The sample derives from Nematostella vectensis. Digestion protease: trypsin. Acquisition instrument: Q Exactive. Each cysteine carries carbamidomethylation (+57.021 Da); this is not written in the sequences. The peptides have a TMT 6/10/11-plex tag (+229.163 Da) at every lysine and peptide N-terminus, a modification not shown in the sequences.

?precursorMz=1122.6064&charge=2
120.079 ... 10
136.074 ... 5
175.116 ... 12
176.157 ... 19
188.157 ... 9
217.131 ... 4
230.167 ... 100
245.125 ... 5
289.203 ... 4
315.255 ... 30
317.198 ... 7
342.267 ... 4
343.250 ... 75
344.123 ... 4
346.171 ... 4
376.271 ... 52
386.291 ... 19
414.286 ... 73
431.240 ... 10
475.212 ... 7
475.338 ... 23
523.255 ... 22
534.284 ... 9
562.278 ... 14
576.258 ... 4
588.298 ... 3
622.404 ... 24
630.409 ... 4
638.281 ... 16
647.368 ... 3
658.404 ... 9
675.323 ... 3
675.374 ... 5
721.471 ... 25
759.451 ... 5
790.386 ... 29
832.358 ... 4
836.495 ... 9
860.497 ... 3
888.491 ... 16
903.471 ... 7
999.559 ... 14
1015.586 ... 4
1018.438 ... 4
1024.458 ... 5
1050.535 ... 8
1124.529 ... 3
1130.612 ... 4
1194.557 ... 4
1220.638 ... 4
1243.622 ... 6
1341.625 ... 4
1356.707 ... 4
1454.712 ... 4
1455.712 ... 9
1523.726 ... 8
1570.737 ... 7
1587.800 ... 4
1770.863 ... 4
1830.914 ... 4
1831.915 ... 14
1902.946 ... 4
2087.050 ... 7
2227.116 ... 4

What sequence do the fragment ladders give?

Since the precursor at m/z 1122.6064 has charge 2+, its neutral mass is 2243.198 Da.

We read the y series from the C-terminus, starting from water plus a proton (19.018):
y1 376.271: +357.253 = K(+229.16)
y2 475.338: +99.067 = V
y3 622.404: +147.066 = F
y4 721.471: +99.067 = V
y5 836.495: +115.024 = D
y6 999.559: +163.064 = Y
y8 1243.622: +244.063 = a gap (could be D + E, in either order)
y9 1356.707: +113.085 = L/I
y ion 1830.914: +474.207 = residues not identified by this step
Between the last y ion and the whole peptide (MH+): 413.29 = a gap (could be A + L/I, after taking off the terminal +229.16, in either order)

b ladder, starting at 1.007 for a proton, read from the N-terminus:
b1 343.250: +342.243 = L/I with the terminal +229.16
b2 414.286: +71.036 = A
b4 658.404: +244.118 = a gap (could be F + P, or L/I + M, in either order)
b5 759.451: +101.047 = T
b6 888.491: +129.040 = E
b8 1130.612: +242.121 = a gap (could be E + L/I, or N + Q, in either order)
b ion 1523.726: +393.114 = residues not identified by this step

The complement of y 1243.622 lies 129.02 from b 1130.612: E
The complement of y 999.559 lies 115.04 from b 1130.612: D

From these steps alone: LA[gap 244.118]TELEDYDVFVK. Read L as L or I.

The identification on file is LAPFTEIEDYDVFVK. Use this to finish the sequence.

The gap of 244.118 is PF, calculated 244.121.
The peptide's calculated mass is 2243.213 Da.

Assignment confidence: high
Ions assigned: 376.271 y1+, 475.338 y2+, 622.404 y3+, 721.471 y4+, 836.495 y5+, 999.559 y6+, 1243.622 y8+, 1356.707 y9+, 1830.914 y13+, 343.250 b1+, 414.286 b2+, 658.404 b4+, 759.451 b5+, 888.491 b6+, 1130.612 b8+, 1523.726 b11+, 315.255 a1+, 386.291 a2+, 630.409 a4+, 860.497 a6+, 217.131 internal PF-CO, 245.125 internal PF, 346.171 internal PFT, 475.212 internal PFTE, 588.298 internal PFTEI, 120.079 imm F, 136.074 imm Y, 230.167 cleaved tag